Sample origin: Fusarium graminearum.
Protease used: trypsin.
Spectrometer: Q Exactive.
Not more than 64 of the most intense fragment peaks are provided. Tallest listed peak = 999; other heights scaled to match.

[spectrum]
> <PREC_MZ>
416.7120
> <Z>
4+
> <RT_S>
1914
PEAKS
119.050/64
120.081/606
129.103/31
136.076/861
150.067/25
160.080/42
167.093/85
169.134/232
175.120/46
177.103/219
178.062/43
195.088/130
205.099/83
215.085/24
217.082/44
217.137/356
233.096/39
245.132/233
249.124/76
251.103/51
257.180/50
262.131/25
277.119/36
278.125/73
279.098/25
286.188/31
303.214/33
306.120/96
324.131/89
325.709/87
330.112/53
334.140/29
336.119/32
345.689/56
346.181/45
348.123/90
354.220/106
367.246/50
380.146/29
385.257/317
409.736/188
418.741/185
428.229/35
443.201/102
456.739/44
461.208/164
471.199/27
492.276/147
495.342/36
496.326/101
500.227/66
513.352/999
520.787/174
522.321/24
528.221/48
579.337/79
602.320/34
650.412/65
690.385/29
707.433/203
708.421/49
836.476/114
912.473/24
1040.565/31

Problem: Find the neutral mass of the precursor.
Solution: It comes to 1662.819 Da, via (m/z − 1.00728) × 4.

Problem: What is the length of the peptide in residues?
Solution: Number of residues: 14.

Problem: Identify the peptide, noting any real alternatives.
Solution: IMTDYGFEGHPLRK (prob. 99%)

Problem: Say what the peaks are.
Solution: 303.214 y2 +RK | 513.352 y4 +PL | 257.180 y4(2+) | 650.412 y5 +H | 325.709 y5(2+) | 707.433 y6 +G | 354.220 y6(2+) | 836.476 y7 +E | 418.741 y7(2+) | 492.276 y8(2+) +F | 1040.565 y9 +G | 520.787 y9(2+) | 602.320 y10(2+) +Y | 245.132 b2 +IM | 346.181 b3 +T | 461.208 b4 +D | 129.103 y1-H2O | 286.188 y2-NH3 | 495.342 y4-H2O | 496.326 y4-NH3 | 409.736 y7-H2O(2+) | 443.201 b4-H2O | 217.137 a2 | 167.093 internal GH-CO | 177.103 internal GF-CO | 195.088 internal GH | 205.099 internal GF | 215.085 internal MT-H2O | 217.082 internal TD | 233.096 internal MT | 249.124 internal FE-CO | 251.103 internal DY-CO | 277.119 internal FE | 279.098 internal DY | 306.120 internal EGH-H2O | 324.131 internal EGH | 330.112 internal MTD-H2O | 334.140 internal GFE | 336.119 internal DYG | 348.123 internal MTD | 367.246 internal PLR | 380.146 internal TDY | 471.199 internal FEGH | 120.081 imm. F | 136.076 imm. Y

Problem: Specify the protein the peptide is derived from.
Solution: NADH:ubiquinone oxidoreductase 30kDa subunit domain-containing protein (FUG_LOCUS306178, A0A2H3H451, Gibberella zeae), residues 207 to 220.